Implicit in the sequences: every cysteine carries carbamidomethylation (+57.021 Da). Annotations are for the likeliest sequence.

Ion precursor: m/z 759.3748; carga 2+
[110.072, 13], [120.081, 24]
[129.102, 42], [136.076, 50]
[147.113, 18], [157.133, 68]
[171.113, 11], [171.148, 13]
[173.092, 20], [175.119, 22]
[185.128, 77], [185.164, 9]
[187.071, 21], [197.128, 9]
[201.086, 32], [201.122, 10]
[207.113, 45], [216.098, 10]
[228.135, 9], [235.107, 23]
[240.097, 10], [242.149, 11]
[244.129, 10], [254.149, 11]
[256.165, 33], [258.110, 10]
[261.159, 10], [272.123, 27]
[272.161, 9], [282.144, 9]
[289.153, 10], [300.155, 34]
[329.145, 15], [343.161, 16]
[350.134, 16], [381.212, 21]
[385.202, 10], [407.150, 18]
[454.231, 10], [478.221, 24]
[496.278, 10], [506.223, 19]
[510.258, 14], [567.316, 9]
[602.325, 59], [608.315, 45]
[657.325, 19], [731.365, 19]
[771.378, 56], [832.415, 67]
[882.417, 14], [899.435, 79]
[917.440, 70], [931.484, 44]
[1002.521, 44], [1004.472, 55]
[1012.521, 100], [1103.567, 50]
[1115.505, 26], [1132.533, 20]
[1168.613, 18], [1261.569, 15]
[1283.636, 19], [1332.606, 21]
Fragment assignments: y1 = 175.119 | y6 = 608.315 | y7 = 771.378 | y8 = 899.435 | y9 = 1012.521 | y11 = 1168.613 | y12 = 1283.636 | b2 = 235.107 | b3 = 350.134 | b5 = 506.223 | y8-NH3 = 882.417 | a2 = 207.113 | DGV internal = 272.123 | imm(F) = 120.081 | imm(Y) = 136.076
Match: AYDGVIQYGTAGFR
Match confidence: very strong
Calculated monoisotopic mass: 1516.7310 Da | Precursor mass error: +2.6 ppm | Intensity explained: 32% | Cleavages seen: 7 of 13 | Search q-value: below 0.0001 | Protein: Phosphoacetylglucosamine mutase (100117559, A0A7M7IQB0) | Residues: 25-38 | Order not shown by the fragments: A1-Y2, G4-V5, G9-F13
Probably co-isolated: EGLLTAVTEPATTGR (2+), giving b2 = 187.071 | b3 = 300.155 | y6 = 602.325 | y7 = 731.365 | y8 = 832.415 | y9 = 931.484 | y10 = 1002.521 | y11 = 1103.567

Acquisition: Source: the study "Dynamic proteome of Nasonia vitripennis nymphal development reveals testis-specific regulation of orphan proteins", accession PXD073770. Taxonomy: Nasonia vitripennis. For digestion, trypsin was used. What were the spectra measured on? Q Exactive HF.